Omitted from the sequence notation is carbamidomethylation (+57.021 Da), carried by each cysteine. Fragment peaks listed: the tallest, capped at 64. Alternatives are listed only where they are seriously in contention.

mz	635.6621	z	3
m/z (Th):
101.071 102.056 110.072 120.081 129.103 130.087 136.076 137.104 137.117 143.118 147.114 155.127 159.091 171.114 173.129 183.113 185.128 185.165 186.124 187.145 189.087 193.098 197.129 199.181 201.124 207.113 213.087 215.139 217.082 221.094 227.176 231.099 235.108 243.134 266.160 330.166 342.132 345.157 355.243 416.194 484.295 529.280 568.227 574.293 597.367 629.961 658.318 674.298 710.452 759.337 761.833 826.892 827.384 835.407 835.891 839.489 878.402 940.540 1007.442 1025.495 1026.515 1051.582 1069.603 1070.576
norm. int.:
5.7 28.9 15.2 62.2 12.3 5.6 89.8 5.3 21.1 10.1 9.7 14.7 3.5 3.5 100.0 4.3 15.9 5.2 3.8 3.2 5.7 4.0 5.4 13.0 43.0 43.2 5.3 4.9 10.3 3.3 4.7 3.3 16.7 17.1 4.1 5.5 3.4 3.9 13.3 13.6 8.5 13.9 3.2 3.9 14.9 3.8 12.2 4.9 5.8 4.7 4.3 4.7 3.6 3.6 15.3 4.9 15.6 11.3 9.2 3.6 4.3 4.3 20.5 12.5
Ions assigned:
immonium E 102.056
immonium Y 136.076
a2 143.118
b2 171.114
y1 185.128
y2 345.157
y3 416.194
y4 529.280
y5 658.318
y7 878.402
y8 1007.442
Possible peptides:
1. IGLSVSEVIEGYEIACR[Label:13C(6)15N(4)] (0.90)
Molecular formula: C76[13C]6H135N17[15N]4O28S | Error: +2.9 ppm | Share of listed intensity explained: 26% | Backbone bonds with an ion: 8 of 16 | Protein: T-complex protein 1 subunit theta (CCT8, P50990) | Position in protein: 121-137 | Neutral mass: 1903.964 Da | Stretches of unproven order: I1-G2, L3-I9, G11-Y12

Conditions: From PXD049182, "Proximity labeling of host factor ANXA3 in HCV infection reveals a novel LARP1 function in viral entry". Protease for the digest: trypsin. Instrument = Q Exactive; fragmentation = HCD.